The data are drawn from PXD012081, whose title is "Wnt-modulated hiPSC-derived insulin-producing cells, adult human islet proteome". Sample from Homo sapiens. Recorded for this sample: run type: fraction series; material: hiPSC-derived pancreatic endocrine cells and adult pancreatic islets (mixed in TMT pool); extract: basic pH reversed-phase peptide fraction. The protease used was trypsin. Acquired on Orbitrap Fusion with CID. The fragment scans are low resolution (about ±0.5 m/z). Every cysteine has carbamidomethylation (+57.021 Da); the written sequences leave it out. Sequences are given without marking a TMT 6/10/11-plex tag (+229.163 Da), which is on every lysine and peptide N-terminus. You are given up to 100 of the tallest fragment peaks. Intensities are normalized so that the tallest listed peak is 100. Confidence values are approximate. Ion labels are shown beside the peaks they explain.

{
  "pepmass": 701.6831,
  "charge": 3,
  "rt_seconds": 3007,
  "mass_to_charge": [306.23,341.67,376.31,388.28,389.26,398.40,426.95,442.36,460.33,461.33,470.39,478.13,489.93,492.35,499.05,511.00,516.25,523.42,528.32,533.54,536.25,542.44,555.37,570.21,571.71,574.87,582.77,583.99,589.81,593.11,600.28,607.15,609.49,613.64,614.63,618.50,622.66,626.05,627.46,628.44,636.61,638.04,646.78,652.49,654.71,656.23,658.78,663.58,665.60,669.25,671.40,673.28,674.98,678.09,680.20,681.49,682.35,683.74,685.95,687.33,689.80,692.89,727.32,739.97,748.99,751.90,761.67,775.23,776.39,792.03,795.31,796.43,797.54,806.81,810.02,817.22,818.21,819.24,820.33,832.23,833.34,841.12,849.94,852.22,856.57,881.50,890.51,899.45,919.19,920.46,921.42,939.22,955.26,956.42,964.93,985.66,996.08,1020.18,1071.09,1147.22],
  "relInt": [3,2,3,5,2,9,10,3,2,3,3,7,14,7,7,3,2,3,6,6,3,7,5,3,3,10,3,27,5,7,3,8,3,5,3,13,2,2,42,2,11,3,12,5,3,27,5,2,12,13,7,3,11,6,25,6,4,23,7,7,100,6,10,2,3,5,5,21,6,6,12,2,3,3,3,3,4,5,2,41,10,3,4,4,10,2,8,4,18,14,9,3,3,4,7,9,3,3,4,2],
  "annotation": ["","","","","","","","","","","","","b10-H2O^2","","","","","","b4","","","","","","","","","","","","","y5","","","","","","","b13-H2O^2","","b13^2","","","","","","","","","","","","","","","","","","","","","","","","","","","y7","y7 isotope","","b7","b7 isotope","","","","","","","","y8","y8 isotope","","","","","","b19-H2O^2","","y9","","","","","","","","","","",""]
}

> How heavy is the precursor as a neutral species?
That works out to 2102.027 Da: (m/z − 1.00728) × 3.

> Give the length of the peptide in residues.
It contains 21 residues.

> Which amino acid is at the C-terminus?
R (arginine).

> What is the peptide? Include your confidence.
SGPGPGLGSGSTSGPADSVMR (confidence 99%)

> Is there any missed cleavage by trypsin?
No, none.

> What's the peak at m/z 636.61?
m/z 636.61 represents b13^2, namely the first 13 residues (SGPGPGLGSGSTS), charge 2+.